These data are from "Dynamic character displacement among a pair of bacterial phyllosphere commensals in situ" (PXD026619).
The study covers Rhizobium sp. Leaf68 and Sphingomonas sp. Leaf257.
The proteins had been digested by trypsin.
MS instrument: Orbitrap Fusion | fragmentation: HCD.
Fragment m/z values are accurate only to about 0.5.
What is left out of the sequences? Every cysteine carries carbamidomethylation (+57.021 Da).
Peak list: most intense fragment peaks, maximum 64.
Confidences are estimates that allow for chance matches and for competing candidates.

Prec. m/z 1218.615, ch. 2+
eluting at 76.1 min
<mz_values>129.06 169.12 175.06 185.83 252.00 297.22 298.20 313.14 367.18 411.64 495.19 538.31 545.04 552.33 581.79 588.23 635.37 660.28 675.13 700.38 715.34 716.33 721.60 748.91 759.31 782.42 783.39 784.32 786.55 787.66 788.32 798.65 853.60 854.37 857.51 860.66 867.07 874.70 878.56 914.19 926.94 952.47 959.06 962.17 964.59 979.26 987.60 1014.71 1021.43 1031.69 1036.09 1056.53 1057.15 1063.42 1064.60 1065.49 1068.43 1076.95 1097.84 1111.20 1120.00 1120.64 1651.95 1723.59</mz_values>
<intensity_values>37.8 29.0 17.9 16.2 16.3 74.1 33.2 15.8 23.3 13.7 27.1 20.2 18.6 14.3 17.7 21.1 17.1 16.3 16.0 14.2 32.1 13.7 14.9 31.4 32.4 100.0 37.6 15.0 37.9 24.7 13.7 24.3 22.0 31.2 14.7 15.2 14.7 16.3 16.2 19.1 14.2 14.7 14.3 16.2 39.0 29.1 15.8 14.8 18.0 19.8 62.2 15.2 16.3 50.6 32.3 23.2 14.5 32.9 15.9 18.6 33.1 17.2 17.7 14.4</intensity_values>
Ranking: {"PTPAKGYAAQSAETPLAPFSFER": 0.99}
Molecular formula: C111H166N28O34 | Calculated monoisotopic mass: 2435.2121 Da | Backbone bonds with an ion: 12 of 22 | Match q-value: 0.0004 | Precursor neutral mass: 2435.215 Da | Order not shown by the fragments: P1-T2, P3-A4, Q10-T14, P15-L16, P18-F19, S20-E22
Peak identities: 782.42 y6, 1063.42 y9, 786.55 b8, 783.39 y6 isotope, 1120.00 y21++, 1064.60 y9 isotope, 715.34 b7, 495.19 b5, 787.66 b8 isotope, 367.18 b4, 853.60 y7, 538.31 y4, 175.06 y1, 857.51 b9, 552.33 b6, 716.33 b7 isotope